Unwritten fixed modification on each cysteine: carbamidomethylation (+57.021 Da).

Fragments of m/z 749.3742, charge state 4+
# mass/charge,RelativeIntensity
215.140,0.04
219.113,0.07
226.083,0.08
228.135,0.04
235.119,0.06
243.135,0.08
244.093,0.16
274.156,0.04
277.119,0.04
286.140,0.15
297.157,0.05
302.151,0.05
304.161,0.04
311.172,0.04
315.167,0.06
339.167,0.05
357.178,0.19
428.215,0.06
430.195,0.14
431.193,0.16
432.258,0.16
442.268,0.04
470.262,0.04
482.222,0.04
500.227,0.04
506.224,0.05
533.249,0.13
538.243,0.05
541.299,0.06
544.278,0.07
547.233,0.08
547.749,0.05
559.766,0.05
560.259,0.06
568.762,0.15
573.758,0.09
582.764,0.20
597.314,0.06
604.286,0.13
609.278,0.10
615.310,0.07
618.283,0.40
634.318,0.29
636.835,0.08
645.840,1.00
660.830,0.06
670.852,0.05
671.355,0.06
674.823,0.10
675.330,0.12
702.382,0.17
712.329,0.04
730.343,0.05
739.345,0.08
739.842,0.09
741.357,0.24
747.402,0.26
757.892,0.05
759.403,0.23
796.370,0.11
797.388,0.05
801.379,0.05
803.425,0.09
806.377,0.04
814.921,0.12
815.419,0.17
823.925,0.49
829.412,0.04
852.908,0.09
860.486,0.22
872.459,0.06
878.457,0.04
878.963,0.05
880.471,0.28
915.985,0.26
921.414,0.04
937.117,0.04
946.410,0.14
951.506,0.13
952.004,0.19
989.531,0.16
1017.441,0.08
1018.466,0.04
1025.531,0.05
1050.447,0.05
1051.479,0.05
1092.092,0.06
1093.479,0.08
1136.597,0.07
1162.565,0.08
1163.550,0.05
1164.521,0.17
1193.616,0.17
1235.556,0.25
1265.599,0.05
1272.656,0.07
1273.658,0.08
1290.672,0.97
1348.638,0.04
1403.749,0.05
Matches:
* GKEDGKDSEFAAIENLPGFELLSDREK | confident
Modified residues: none | Monoisotopic mass: 2993.4618 Da | Precursor mass error: +2.0 ppm | Backbone bonds with an ion: 20 of 26 | Taxon: Homo sapiens
Labelled peaks: 645.84: y11++; 1290.67: y11; 823.93: y14++; 618.28: b12++; 634.32: y5; 880.47: y15++; 915.99: y16++; 747.40: y6; 1235.56: b12; 759.40: y13++; 860.49: y7; 582.76: b11++; 952.00: y17++ iso1; 357.18: internal IEN; 702.38: y12++; 1193.62: y10; 815.42: y14-NH3++; 1164.52: b11; 431.19: internal PGFE; 244.09: internal EN; 989.53: y8; 432.26: y3; 946.41: b9; 430.20: b4; 951.51: y17++; 814.92: y14-H2O++; 675.33: b13++ iso1; 796.37: b15++; 674.82: b13++; 609.28: b12-H2O++; 573.76: b11-H2O++; 739.84: b14++ iso1; 852.91: b16++; 1093.48: b10; 739.35: b14++; 226.08: internal EN-H2O; 636.84: y11-H2O++; 243.14: internal IE; 1273.66: y11-H2O iso1; 1136.60: y9; 1272.66: y11-H2O; 615.31: b6; 219.11: internal FA; 544.28: internal PGFEL; 315.17: b3; 597.31: y10++; 428.22: internal AIEN; 538.24: b10-H2O++; 297.16: b3-H2O; 302.15: internal PGF; 730.34: b7; 1403.75: y12; 339.17: internal IEN-H2O; 228.14: internal NL; 215.14: internal IE-CO; 937.12: y25+++; 277.12: internal EF; 1348.64: b13; 470.26: internal IENL

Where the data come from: In terms of species, the sample is from Homo sapiens. Digest: trypsin. Fragmentation: HCD.